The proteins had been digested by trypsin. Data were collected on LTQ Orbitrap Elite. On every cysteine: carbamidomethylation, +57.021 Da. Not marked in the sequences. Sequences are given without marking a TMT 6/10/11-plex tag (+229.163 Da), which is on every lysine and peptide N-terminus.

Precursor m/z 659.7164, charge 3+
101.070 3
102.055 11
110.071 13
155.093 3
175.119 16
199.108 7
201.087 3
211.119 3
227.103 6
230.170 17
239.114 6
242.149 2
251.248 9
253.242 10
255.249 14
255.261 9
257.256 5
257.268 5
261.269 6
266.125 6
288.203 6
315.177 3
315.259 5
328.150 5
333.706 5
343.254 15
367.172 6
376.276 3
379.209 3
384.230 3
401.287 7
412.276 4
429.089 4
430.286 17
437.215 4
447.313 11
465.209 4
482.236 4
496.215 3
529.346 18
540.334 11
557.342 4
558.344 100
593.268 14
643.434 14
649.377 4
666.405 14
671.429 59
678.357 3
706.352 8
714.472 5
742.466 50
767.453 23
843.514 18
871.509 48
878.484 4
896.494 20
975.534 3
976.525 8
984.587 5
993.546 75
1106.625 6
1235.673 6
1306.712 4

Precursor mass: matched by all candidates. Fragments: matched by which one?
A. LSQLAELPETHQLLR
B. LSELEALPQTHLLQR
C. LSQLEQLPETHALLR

A: LSQLAELPETHQLLR. b and y ion matches: 20 for A, 8 for B and 8 for C.

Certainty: high, 99%
Fragment matches: 175.119 = y1, 288.203 = y2, 401.287 = y3, 529.346 = y4, 666.405 = y5, 333.706 = y5^2, 767.453 = y6, 384.230 = y6^2, 896.494 = y7, 993.546 = y8, 1106.625 = y9, 1235.673 = y10, 1306.712 = y11, 343.254 = b1, 430.286 = b2, 558.344 = b3, 671.429 = b4, 742.466 = b5, 871.509 = b6, 984.587 = b7, 649.377 = y5-NH3, 878.484 = y7-H2O, 975.534 = y8-H2O, 976.525 = y8-NH3, 412.276 = b2-H2O, 540.334 = b3-H2O, 315.259 = a1, 643.434 = a4, 714.472 = a5, 843.514 = a6, 199.108 = PE-CO internal, 201.087 = AE internal, 211.119 = TH-CO internal, 227.103 = PE internal, 239.114 = TH internal, 242.149 = QL internal, 266.125 = HQ internal, 328.150 = PET internal, 367.172 = THQ internal, 379.209 = HQL internal, 465.209 = PETH internal, 496.215 = ETHQ internal, 593.268 = PETHQ internal, 706.352 = PETHQL internal, 101.070 = imm(Q), 102.055 = imm(E), 110.071 = imm(H), 230.170 = intact tag